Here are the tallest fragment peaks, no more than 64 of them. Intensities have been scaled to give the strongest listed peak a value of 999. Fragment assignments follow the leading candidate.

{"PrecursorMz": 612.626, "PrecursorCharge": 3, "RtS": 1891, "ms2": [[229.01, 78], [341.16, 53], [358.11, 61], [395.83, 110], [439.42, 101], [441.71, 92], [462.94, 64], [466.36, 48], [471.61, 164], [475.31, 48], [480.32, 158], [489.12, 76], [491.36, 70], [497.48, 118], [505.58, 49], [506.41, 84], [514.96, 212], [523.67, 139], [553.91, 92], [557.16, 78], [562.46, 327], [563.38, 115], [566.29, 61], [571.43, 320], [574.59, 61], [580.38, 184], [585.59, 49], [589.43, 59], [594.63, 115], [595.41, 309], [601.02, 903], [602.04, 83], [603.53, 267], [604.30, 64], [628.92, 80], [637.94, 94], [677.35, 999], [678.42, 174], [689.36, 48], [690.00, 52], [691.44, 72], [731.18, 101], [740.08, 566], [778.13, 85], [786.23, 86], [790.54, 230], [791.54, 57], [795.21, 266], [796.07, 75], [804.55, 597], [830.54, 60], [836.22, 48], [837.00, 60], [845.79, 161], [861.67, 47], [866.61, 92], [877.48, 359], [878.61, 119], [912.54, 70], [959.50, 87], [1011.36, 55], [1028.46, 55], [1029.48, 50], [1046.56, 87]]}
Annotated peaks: 475.31 (y4); 562.46 (y5); 677.35 (y6); 790.54 (y7); 395.83 (y7++); 877.48 (y8); 439.42 (y8++); 689.36 (y12++); 740.08 (y13++); 804.55 (y14++); 861.67 (y15++); 229.01 (b2); 358.11 (b3); 830.54 (b7); 959.50 (b8); 480.32 (b8++); 1046.56 (b9); 523.67 (b9++); 580.38 (b10++); 637.94 (b11++); 795.21 (b14++); 845.79 (b15++); 341.16 (b3-NH3); 1028.46 (b9-H2O); 514.96 (b9-H2O++); 571.43 (b10-H2O++); 563.38 (y5 iso1); 678.42 (y6 iso1); 791.54 (y7 iso1); 878.61 (y8 iso1)
Match: NNETKNEESIDSNLTK (prob. 0.99)
Bonds covered: 12 of 15
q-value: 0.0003
Precursor neutral mass: 1834.856 Da
Order taken from the database: K5-E7, N13-L14

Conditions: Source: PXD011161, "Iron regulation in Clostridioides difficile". The origin of the sample is Clostridioides difficile 050-P50-2011. Recorded for this sample: material: cells (cytoplasmic proteome); genotype: wild type; treatment: high iron; dose: 15 µM iron; time: exponential growth phase; medium: Clostridium difficile minimal medium (CDMM). Digested with trypsin. Fragmentation: CID; instrument: LTQ Orbitrap Elite. Fragment masses are of low resolution, good to about 0.5 m/z.